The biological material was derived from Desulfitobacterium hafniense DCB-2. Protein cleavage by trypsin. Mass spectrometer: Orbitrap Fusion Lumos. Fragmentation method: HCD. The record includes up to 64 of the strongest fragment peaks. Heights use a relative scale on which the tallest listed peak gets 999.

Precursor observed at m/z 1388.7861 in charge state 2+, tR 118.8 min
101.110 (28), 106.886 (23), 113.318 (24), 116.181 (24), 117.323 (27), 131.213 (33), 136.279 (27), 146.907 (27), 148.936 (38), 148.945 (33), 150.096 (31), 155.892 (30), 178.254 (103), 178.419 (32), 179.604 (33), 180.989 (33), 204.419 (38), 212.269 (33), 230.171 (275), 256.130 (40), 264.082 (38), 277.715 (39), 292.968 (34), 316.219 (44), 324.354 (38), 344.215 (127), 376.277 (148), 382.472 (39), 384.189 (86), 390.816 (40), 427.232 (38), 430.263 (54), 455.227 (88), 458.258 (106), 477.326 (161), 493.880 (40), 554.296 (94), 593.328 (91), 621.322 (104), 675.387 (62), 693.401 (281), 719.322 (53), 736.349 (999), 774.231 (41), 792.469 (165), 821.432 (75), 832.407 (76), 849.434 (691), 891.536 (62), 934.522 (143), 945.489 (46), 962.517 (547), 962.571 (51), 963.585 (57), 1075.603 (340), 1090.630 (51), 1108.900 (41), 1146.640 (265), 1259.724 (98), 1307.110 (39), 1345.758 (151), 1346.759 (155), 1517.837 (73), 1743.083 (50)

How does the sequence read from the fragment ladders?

With a charge of 2+, the precursor at m/z 1388.7861 amounts to 2775.558 Da as a neutral molecule.

y ions: C-terminus first, starting mass water plus a proton (19.018):
y1 376.277: +357.259 = K(+229.16)
y2 477.326: +101.049 = T
y4 693.401: +216.075 = a gap that could be D + T, or E + S
y5 792.469: +99.068 = V
y6 891.536: +99.067 = V
y7 962.571: +71.035 = A
y8 1090.630: +128.059 = Q
y? 1345.758: +255.128 = an unassigned stretch
y? 1517.837: +172.079 = a gap that could be A + T
Subtract the last y ion from the whole peptide (MH+): 1258.73 = an unassigned stretch

b ladder, read from the N-terminal end, beginning with a proton (1.007):
b1 344.215: +343.208 = N with the terminal +229.16
b2 458.258: +114.043 = N
b3 621.322: +163.064 = Y
b4 736.349: +115.027 = D
b5 849.434: +113.085 = L/I
b6 962.517: +113.083 = L/I
b7 1075.603: +113.086 = L/I
b8 1146.640: +71.037 = A
b9 1259.724: +113.084 = L/I

Sequence with mass gaps: (tmt)-NNYDLLLAL<gap 172.079><gap 255.128>QAVV<gap 216.075>TK(tmt). I and L are not distinguished.

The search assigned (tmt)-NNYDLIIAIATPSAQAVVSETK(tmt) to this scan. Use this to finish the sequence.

- AT: calculated 172.085, observed 172.079
- PSA: calculated 255.122, observed 255.128
- SE: calculated 216.075, observed 216.075
Its calculated mass is 2775.542 Da, and the precursor gives 2775.558.

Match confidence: near certain, 99%
Ions assigned: y1 at 376.277, y2 at 477.326, y4 at 693.401, y5 at 792.469, y6 at 891.536, y7 at 962.571, y8 at 1090.630, y11 at 1345.758, y13 at 1517.837, b1 at 344.215, b2 at 458.258, b3 at 621.322, b4 at 736.349, b5 at 849.434, b6 at 962.517, b7 at 1075.603, b8 at 1146.640, b9 at 1259.724, y4-H2O at 675.387, b4-NH3 at 719.322, b5-NH3 at 832.407, b6-NH3 at 945.489, a1 at 316.219, a2 at 430.263, a3 at 593.328, a6 at 934.522, int. PSA at 256.130, int. PSAQ at 384.189, int. PSAQA at 455.227, int. PSAQAV at 554.296, cleaved tag at 230.171, y11+i at 1346.759